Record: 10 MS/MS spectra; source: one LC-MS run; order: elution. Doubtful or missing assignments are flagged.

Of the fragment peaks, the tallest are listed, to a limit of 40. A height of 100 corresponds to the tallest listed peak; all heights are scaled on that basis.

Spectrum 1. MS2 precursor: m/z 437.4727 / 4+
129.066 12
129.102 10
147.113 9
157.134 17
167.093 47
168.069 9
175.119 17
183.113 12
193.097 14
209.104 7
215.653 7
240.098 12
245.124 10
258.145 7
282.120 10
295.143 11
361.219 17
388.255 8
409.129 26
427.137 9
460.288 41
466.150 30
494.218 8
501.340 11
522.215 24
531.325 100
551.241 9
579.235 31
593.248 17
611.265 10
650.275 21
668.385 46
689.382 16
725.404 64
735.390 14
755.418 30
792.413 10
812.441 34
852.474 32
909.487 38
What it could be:
* EC(+57.02)HLAQVPSH(+57.02)AVVSR [moderate, 65%]
Neutral mass: 1745.862 Da
Annotated peaks: 175.119 [y1]; 245.124 [y2-NH3]; 282.120 [int SH(+57.02)]; 361.219 [y3]; 409.129 [b3-H2O]; 427.137 [b3]; 460.288 [y4]; 522.215 [b4-H2O]; 531.325 [y5]; 593.248 [b5-H2O]; 611.265 [b5]; 725.404 [y6]; 812.441 [y7]; 909.487 [y8]

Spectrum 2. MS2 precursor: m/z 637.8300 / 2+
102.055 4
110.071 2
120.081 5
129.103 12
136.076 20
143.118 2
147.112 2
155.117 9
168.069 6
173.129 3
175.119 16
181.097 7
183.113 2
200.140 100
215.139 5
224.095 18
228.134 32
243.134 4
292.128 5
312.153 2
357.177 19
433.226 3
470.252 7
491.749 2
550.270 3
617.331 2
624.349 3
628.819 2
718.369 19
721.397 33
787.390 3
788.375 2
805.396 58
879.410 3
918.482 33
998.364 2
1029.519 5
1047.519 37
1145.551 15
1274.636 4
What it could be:
* (+57.02)-GLEISGTFTHR [moderate, 70%]
Neutral mass: 1273.645 Da
Annotated peaks: 102.055 [imm. E]; 110.071 [imm. H]; 120.081 [imm. F]; 175.119 [y1]; 200.140 [a2]; 215.139 [int LE-CO]; 228.134 [b2]; 243.134 [int LE]; 357.177 [b3]; 628.819 [parent-H2O^2]; 718.369 [y6]; 787.390 [y7-H2O]; 788.375 [y7-NH3]; 805.396 [y7]; 918.482 [y8]; 1029.519 [y9-H2O]; 1047.519 [y9]

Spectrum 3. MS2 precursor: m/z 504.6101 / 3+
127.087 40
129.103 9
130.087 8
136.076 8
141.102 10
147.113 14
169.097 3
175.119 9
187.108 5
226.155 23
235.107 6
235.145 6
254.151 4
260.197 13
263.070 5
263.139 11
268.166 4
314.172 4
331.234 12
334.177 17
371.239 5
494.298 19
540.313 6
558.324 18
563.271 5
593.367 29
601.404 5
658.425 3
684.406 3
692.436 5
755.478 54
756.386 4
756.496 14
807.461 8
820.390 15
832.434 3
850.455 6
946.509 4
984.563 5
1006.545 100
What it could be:
* (+57.02)-KTVTAM(+15.99)DVVYALK [moderate, 70%]
Neutral mass: 1510.808 Da
Annotated peaks: 129.103 [y1-H2O]; 130.087 [y1-NH3]; 136.076 [imm. Y]; 147.113 [y1]; 235.145 [b4-H2O^2]; 260.197 [y2]; 314.172 [int DVV]; 331.234 [y3]; 334.177 [int VYA]; 494.298 [y4]; 540.313 [b5-H2O]; 558.324 [b5]; 593.367 [y5]; 692.436 [y6]; 756.386 [b7-CH4SO]; 807.461 [y7]; 820.390 [b7]

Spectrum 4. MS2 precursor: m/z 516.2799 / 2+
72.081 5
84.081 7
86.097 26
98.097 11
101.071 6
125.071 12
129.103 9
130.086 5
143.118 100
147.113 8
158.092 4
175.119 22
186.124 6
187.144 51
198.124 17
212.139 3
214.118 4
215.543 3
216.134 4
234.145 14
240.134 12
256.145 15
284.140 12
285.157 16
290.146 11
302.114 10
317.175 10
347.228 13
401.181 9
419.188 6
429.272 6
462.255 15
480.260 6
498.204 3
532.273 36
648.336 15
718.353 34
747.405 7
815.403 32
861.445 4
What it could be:
* (+57.02)-LNVWDLSK [high, 90%]
Formula: C47H74N12O14
Precursor error: +0.5 ppm
Intensity explained: 44%
Neutral mass: 1030.545 Da
Annotated peaks: 72.081 [imm. V]; 84.081 [imm. K-NH3]; 86.097 [imm. L/I]; 129.103 [y1-H2O]; 130.086 [y1-NH3]; 143.118 [a1]; 147.113 [y1]; 216.134 [y2-H2O]; 234.145 [y2]; 285.157 [b2]; 347.228 [y3]; 401.181 [int VWD]; 462.255 [y4]; 648.336 [y5]; 747.405 [y6]; 861.445 [y7]

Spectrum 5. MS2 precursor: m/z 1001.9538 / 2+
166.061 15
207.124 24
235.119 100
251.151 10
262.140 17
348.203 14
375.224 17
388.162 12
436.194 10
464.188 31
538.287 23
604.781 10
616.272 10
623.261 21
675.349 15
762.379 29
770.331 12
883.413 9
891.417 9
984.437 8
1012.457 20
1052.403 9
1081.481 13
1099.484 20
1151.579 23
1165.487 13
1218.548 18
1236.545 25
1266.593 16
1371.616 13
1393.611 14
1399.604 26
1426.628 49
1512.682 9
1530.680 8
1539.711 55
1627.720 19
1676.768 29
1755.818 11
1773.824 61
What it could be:
* (+43.01)-ADPHLC(+57.02)DFLESHYLDK [high, 85%]
Formula: C88H127N23O29S
Precursor error: +2.0 ppm
Intensity explained: 69%
Neutral mass: 2001.893 Da
Annotated peaks: 207.124 [int PH-CO]; 235.119 [int PH]; 251.151 [int HL]; 262.140 [y2]; 348.203 [int PHL]; 375.224 [y3]; 388.162 [int SHY]; 436.194 [a4]; 464.188 [b4]; 538.287 [y4]; 623.261 [int PHLC(+57.02)D]; 675.349 [y5]; 762.379 [y6]; 770.331 [int PHLC(+57.02)DF]; 891.417 [y7]; 1151.579 [y9]; 1266.593 [y10]; 1426.628 [y11]; 1539.711 [y12]; 1676.768 [y13]; 1755.818 [y14-H2O]; 1773.824 [y14]

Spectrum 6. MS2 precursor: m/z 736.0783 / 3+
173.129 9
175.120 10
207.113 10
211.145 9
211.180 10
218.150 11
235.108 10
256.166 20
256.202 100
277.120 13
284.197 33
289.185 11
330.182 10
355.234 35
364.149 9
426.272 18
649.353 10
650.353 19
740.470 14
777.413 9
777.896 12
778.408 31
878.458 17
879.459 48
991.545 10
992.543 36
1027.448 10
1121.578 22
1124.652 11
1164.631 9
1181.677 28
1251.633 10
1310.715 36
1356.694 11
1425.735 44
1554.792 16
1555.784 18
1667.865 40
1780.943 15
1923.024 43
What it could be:
* (+57.02)-LLAALLEDEGGNGRPLLQAAK [moderate, 65%]
Neutral mass: 2205.213 Da
Annotated peaks: 211.145 [int PL]; 218.150 [y2]; 256.166 [int LAA]; 256.202 [a2]; 284.197 [b2]; 289.185 [y3]; 355.234 [b3]; 426.272 [b4]; 740.470 [y7]; 777.896 [y15^2]; 1121.578 [b11-H2O]; 1124.652 [y11]; 1164.631 [y12-NH3]; 1181.677 [y12]; 1310.715 [y13]; 1425.735 [y14]; 1554.792 [y15]; 1555.784 [y15 M+1]; 1667.865 [y16]; 1780.943 [y17]; 1923.024 [y19]

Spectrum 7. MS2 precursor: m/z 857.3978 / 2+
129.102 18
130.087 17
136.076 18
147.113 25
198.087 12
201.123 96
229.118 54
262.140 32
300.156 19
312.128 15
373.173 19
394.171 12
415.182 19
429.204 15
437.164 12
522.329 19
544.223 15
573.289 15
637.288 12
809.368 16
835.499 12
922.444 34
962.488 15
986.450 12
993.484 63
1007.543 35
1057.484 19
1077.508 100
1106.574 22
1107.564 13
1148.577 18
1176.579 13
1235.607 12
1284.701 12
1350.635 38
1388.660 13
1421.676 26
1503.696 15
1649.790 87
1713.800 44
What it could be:
* DLADELALVDVM(+15.99)EDK with a sodium ion in place of a proton (+21.982 Da); the site is not settled [high, 90%]
Protein's organism: Mus musculus
Neutral mass: 1712.781 Da
Annotated peaks: 129.102 [y1-H2O]; 130.087 [y1-NH3]; 147.113 [y1]; 201.123 [a2]; 229.118 [b2]; 262.140 [y2]; 300.156 [b3]; 373.173 [y3-H2O]; 415.182 [b4]; 544.223 [b5]; 573.289 [y5-CH4SO]; 637.288 [y5]; 809.368 [y7-CH4SO]; 922.444 [y8-CH4SO]; 986.450 [y8]; 993.484 [y9-CH4SO]; 1057.484 [y9]; 1077.508 [b10]; 1106.574 [y10-CH4SO]; 1148.577 [a11]; 1176.579 [b11]; 1235.607 [y11-CH4SO]; 1350.635 [y12-CH4SO]; 1388.660 [b13-CH4SO]; 1421.676 [y13-CH4SO]

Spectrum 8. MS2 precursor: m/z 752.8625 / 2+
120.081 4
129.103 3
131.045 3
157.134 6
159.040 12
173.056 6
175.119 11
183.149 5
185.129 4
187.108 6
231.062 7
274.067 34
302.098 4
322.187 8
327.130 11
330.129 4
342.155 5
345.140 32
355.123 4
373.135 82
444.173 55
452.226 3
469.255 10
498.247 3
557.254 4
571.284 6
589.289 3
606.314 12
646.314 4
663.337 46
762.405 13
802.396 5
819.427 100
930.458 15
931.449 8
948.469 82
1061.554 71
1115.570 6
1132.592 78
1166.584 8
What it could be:
* (+43.01)-DDVALEGVGHFFR [high, 90%]
Formula: C67H97N19O21
Precursor error: -0.1 ppm
Intensity explained: 92%
Neutral mass: 1503.710 Da
Annotated peaks: 120.081 [imm. F]; 131.045 [a1]; 157.134 [int AL-CO]; 159.040 [b1]; 175.119 [y1]; 185.129 [int AL]; 274.067 [b2]; 322.187 [y2]; 342.155 [int GHF]; 345.140 [a3]; 355.123 [b3-H2O]; 373.135 [b3]; 444.173 [b4]; 452.226 [y3-NH3]; 469.255 [y3]; 557.254 [b5]; 589.289 [y4-NH3]; 606.314 [y4]; 646.314 [y5-NH3]; 663.337 [y5]; 762.405 [y6]; 802.396 [y7-NH3]; 819.427 [y7]; 930.458 [y8-H2O]; 931.449 [y8-NH3]; 948.469 [y8]; 1061.554 [y9]; 1115.570 [y10-NH3]; 1132.592 [y10]

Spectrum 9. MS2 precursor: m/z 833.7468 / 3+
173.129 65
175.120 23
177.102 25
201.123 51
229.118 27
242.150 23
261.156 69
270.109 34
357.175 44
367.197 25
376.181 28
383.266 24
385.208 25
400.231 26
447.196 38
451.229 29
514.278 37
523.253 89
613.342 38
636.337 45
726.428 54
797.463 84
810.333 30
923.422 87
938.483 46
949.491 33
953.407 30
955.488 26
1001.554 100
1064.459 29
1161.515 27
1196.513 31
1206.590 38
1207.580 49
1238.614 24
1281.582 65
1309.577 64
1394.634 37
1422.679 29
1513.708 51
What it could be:
* IDQLEC(+57.02)DH(+57.02)QLIQEALIFDNK [low, 60%]
* IDQLEC(+57.02)D(+57.02)HQLIQEALIFDNK [very low, 5%]
* IDQLE(+57.02)C(+57.02)DHQLIQEALIFDNK [very low, 5%]
These differ only in where the modification sits.
Neutral mass: 2498.219 Da
Annotated peaks (top candidate): 201.123 [a2]; 229.118 [b2]; 261.156 [y2]; 357.175 [b3]; 376.181 [y3]; 523.253 [y4]; 636.337 [y5]; 949.491 [y8]; 1196.513 [b9]; 1281.582 [a10]; 1309.577 [b10]; 1422.679 [b11]

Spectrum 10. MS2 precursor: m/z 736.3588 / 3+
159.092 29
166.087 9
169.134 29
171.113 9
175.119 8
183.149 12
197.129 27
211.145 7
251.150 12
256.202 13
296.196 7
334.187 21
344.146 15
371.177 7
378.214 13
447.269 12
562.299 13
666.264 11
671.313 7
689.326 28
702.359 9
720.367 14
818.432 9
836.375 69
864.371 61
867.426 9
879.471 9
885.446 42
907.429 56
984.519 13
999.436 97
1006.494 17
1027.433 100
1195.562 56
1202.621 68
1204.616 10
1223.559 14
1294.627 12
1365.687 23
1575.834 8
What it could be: no confident match
Neutral mass: 2206.055 Da

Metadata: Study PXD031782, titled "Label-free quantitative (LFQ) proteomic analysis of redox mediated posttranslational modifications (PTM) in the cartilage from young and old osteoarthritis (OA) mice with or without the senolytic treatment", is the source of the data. The sample was sourced from Mus musculus. Experimental condition: strain: C57BL/6; material: knee joint cartilage; health: osteoarthritis (anterior cruciate ligament transection). The peptides result from digestion with trypsin. Tandem mass spectra were obtained on Q Exactive HF.